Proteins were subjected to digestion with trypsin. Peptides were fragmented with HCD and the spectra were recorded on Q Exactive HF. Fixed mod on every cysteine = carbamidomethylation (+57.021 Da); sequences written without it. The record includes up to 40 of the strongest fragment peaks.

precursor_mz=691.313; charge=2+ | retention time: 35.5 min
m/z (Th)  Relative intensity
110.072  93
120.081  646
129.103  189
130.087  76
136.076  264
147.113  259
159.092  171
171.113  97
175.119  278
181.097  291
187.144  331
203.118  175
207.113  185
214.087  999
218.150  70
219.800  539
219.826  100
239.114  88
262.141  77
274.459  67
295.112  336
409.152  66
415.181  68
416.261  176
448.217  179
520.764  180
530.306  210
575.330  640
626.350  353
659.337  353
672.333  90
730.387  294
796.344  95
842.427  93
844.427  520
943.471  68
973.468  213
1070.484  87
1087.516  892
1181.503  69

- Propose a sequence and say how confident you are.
  FM(+15.99)NENAENGALR
Confidence: 99%

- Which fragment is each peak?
  120.081 = imm(F), 175.119 = y1+, 295.112 = b2+, 409.152 = b3+, 416.261 = y4+, 530.306 = y5+, 659.337 = y6+, 730.387 = y7+, 844.427 = y8+, 973.468 = y9+, 1070.484 = y10-NH3+, 1087.516 = y10+